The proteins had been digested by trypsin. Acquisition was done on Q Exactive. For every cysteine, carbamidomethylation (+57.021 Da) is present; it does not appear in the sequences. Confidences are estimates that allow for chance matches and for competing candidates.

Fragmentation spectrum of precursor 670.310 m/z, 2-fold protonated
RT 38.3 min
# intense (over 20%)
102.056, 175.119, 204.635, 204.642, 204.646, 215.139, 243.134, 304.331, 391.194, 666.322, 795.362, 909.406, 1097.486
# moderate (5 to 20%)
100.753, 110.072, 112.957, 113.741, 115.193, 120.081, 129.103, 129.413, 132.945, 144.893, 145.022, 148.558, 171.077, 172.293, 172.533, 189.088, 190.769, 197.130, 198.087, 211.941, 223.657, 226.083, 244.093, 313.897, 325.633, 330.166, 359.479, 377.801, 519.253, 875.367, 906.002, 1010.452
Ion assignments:
y1 +R	175.119
y3 +SE	391.194
y4 +Q	519.253
y5 +F	666.322
y6 +E	795.362
y7 +N	909.406
y8 +T	1010.452
y9 +S	1097.486
b2 +LE	243.134
b3 +S	330.166
a2	215.139
internal-ST-H2O	171.077
internal-ST	189.088
internal-NE-H2O	226.083
internal-NE	244.093
immonium E	102.056
immonium F	120.081
Proposed peptide: LESTNEFQSER
Match confidence: firm
Next best: none in contention
Elemental formula: C55H86N16O23
Intensity explained: 59%
Bond coverage: 8 of 10